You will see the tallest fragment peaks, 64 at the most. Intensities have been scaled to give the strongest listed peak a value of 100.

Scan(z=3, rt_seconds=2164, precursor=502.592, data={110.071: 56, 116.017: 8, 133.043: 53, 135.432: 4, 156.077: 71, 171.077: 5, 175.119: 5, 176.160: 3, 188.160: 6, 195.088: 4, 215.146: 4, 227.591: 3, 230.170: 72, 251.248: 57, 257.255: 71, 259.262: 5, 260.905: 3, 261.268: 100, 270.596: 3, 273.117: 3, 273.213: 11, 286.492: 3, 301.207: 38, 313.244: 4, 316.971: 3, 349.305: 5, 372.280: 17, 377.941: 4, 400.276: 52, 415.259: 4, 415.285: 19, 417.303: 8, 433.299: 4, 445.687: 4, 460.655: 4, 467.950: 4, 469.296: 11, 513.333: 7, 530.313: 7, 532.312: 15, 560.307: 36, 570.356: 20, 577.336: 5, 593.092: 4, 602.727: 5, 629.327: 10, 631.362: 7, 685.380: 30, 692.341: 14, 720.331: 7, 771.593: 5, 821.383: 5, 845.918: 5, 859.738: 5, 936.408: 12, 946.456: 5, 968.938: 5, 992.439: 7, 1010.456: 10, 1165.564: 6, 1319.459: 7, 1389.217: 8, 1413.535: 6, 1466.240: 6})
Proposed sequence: [TMT6plex]-AVC[Carbamidomethyl]C[Carbamidomethyl]TDGK[TMT6plex]H
Confidence in the match: 99%
Close rivals: n/a
Share of listed intensity explained: 54%
Backbone bonds with an ion: 8 of 8
Measured neutral mass: 1504.754 Da
Order not shown by the fragments: none
Fragment assignments:
110.071 imm. H
133.043 imm. C(cam)
156.077 y1
230.170 whole tag
273.213 a1
301.207 b1
372.280 a2
400.276 b2
513.333 y2
530.313 int DGK[TMT6plex]
532.312 a3
560.307 b3
570.356 y3
631.362 int TDGK[TMT6plex]
685.380 y4
692.341 a4
720.331 b4
821.383 b5
936.408 b6
946.456 y6

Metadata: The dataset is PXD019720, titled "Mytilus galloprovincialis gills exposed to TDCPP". Species sampled: Mytilus galloprovincialis. Recorded for this sample: run type: fraction series; material: gills; mixed conditions: control, solvent control (acetone) and TDCPP 10 µg/L at 7 and 28 days; extract: high pH reversed-phase peptide fraction; fraction: fraction 6. Enzyme used for proteolysis: trypsin. Instrument = LTQ Orbitrap Elite.